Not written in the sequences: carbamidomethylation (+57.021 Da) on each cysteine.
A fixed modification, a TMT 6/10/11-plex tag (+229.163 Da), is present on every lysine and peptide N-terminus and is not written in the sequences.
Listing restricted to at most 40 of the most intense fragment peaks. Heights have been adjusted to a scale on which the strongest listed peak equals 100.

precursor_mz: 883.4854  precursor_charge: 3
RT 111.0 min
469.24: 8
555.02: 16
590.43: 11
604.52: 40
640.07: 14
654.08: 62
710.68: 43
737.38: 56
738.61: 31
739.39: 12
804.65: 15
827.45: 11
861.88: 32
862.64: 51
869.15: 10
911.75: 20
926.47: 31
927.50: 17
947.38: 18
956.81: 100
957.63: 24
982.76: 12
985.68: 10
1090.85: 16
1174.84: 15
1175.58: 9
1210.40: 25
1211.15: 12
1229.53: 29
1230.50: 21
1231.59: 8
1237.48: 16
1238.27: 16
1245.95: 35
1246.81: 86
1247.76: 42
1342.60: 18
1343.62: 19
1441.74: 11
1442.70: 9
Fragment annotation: nothing assigned
Top candidate: no peptide assigned
Neutral mass: 2647.434 Da

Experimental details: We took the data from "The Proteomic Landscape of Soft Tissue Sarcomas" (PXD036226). The sample originates from Homo sapiens. Sample details: material: formalin-fixed paraffin-embedded tumour tissue; clinical group: soft tissue sarcoma; mixed: 10 sarcoma patient samples plus pooled reference; fraction: high-pH fraction 04. Digestion protease: trypsin. MS instrument: Orbitrap Fusion Lumos | fragmentation: CID. The fragment scans are low resolution (about ±0.5 m/z).